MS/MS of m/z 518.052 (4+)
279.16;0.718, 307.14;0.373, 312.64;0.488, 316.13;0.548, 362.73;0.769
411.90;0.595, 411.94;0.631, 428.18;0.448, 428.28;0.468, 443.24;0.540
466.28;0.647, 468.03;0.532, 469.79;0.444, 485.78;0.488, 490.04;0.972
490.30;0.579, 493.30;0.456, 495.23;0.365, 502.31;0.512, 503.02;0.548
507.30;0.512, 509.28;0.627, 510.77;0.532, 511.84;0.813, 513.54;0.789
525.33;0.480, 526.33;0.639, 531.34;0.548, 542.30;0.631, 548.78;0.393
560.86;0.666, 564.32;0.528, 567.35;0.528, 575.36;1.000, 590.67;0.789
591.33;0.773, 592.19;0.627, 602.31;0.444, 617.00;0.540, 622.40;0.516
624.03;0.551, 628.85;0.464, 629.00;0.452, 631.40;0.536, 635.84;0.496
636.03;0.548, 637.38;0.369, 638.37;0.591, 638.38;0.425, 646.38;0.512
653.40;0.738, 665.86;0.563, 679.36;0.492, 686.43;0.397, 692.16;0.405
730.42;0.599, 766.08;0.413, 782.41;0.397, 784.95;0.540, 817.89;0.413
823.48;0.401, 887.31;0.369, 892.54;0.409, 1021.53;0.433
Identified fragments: 507.30 (y4); 564.32 (y5 +G); 510.77 (y9(2+)); 635.84 (y11(2+) +HI); 590.67 (y16(3+)); 428.28 (b4); 525.33 (b10(2+)); 631.40 (b12(2+) +VL); 622.40 (b12-18(2+)); 513.54 (precursor-18(4+))
Likeliest peptide: LSVKAKTAHIVLEDGTKMK [fairly confident]
Modified residues: none
Elemental formula: C91H161N25O27S
Calculated monoisotopic mass: 2068.1714 Da
Intensity explained: 16%
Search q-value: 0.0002
Protein: Carbamoyl-phosphate synthase [ammonia], mitochondrial (Cps1, Q8C196)
Location: 39-57
Measured neutral mass: 2068.179 Da
Order taken from the database: L1-V3, A5-A8, H9-I10, V11-L12, E13-D14, T16-K19

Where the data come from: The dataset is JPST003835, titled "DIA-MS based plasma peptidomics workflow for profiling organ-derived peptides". organism=Mus musculus. Recorded for this sample: material: liver; extract: endogenous peptide extract. No enzymatic digestion preceded the measurement of these peptides. Note that the instrument was timsTOF HT.